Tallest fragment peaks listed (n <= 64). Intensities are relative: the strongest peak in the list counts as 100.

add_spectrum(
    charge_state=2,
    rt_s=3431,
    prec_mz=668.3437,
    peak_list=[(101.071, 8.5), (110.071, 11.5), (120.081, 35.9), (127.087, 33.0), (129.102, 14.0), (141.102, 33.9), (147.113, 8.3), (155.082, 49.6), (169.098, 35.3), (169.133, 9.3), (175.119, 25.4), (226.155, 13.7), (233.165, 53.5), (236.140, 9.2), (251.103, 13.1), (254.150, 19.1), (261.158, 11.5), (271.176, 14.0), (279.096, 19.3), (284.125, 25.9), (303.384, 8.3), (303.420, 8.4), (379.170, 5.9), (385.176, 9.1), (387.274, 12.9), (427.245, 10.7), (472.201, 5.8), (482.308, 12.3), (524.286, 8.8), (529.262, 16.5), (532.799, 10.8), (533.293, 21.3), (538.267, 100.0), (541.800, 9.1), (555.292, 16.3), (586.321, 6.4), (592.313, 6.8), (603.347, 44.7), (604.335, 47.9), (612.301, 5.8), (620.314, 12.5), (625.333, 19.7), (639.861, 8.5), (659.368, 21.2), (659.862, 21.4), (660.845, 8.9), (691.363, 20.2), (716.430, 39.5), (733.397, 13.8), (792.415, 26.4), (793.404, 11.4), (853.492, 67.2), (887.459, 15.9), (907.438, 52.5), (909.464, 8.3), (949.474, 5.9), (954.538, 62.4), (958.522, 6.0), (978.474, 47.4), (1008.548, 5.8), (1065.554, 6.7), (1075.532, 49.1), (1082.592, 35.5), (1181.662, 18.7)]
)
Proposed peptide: LFPADTSPSTATK 99%
Elemental formula: C59H94N14O21 | Calculated monoisotopic mass: 1334.6718 Da | Intensity explained: 37% | Backbone bonds with an ion: 7 of 12 | Organism: Homo sapiens | Precursor neutral mass: 1334.673 Da
Annotation: {"imm F": 120.081, "y1-H2O": 129.102, "y1": 147.113, "a2": 233.165, "b2": 261.158, "int. PAD": 284.125, "int. PADTS": 472.201, "y11-H2O²⁺": 529.262, "y11²⁺": 538.267, "y6-H2O": 586.321, "y6": 604.335, "y7": 691.363, "y8": 792.415, "y9": 907.438, "y10": 978.474, "y11": 1075.532}

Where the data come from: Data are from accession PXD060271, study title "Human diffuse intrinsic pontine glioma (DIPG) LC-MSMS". Organism(s): Homo sapiens. Protease: trypsin. Instrument: Q Exactive HF (fragmentation by HCD).